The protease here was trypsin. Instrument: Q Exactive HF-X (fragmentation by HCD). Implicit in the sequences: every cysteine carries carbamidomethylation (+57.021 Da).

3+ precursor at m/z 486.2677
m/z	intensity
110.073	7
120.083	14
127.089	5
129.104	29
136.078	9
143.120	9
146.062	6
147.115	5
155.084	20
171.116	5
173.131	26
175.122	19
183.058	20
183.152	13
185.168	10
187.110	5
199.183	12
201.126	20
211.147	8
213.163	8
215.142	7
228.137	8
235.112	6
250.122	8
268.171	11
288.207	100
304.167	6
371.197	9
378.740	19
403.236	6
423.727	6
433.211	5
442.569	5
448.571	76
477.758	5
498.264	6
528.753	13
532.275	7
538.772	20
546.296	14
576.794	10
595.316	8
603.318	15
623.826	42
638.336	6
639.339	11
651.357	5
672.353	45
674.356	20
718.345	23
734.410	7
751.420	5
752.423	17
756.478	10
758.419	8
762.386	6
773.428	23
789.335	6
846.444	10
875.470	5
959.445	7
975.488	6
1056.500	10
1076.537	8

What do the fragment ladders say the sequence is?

In neutral form, the 3+ precursor at m/z 486.2677 has a mass of 1455.781 Da.

y ions, from the C-terminus, starting at water plus a proton (19.018):
y1 175.122: +156.104 = R
y2 288.207: +113.085 = L/I
y3 403.236: +115.029 = D
y4 532.275: +129.039 = E
y5 603.318: +71.043 = A
y6 718.345: +115.027 = D
y7 846.444: +128.099 = K
y8 975.488: +129.044 = E
y9 1076.537: +101.049 = T
Intact peptide (MH+) less the final y ion: 380.25 = an unread stretch

Take a proton (1.007) as the start and read the b series from the N-terminus:
b2 211.147: +210.140 = a gap that fits L/I + P (order open)
b3 268.171: +57.024 = G

From b 268.171, y 1076.537 and the neutral mass: 113.09 = L/I

These steps get as far as <gap 210.140>GLTEKDAEDLR, leaving the gaps open. I and L are not distinguished.

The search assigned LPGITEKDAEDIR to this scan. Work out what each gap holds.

LP accounts for the 210.140 gap (calc. 210.137).
The whole peptide comes to 1455.757 Da, against 1455.781 measured.

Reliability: 99%
Identified fragments: 175.122 y1, 183.152 a2, 211.147 b2, 268.171 b3, 288.207 y2, 403.236 y3, 423.727 y7++, 448.571 y12+++, 498.264 int PGITE, 532.275 y4, 538.772 y9++, 595.316 y10++, 603.318 y5, 623.826 y11++, 672.353 y12++, 718.345 y6, 846.444 y7, 975.488 y8, 1076.537 y9